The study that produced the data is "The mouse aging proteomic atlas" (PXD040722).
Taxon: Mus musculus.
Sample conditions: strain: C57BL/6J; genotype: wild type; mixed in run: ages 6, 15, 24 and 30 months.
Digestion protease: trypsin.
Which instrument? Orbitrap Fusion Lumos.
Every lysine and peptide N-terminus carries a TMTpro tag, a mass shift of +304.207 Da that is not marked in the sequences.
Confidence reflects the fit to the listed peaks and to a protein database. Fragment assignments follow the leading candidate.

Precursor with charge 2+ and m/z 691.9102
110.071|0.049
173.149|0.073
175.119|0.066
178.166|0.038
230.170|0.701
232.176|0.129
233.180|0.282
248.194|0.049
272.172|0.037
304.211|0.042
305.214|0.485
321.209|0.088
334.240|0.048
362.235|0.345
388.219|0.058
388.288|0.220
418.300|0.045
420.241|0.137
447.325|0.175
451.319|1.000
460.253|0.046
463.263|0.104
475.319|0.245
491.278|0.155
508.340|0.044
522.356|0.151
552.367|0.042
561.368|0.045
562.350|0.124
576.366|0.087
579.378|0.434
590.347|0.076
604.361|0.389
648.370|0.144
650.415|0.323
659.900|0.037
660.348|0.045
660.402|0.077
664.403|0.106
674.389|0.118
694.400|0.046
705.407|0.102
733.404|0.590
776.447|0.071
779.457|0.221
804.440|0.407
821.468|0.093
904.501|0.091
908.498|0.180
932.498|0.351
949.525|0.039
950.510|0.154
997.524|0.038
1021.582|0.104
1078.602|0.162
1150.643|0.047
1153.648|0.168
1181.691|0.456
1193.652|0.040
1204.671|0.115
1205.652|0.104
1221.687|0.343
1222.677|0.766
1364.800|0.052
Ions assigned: y1 = 451.319, y2 = 579.378, y3 = 650.415, y4 = 779.457, y5 = 908.498, y6 = 1021.582, b1 = 362.235, b2 = 475.319, b3 = 604.361, b4 = 733.404, b5 = 804.440, b6 = 932.498, y2-H2O = 561.368, y2-NH3 = 562.350, a1 = 334.240, a2 = 447.325, a3 = 576.366, a4 = 705.407, a5 = 776.447, a6 = 904.501, intact tag = 305.214
Call: GLEEAQK (prob. 99%)
PTMs: only the fixed ones
Chemical formula: C48[13C]14H105N11[15N]4O19
Theoretical neutral mass: 1381.8062 Da
Precursor error: -0.3 ppm
Explained intensity: 50%
Cleavages seen: 6 of 6
Order not fixed by the main ion series: none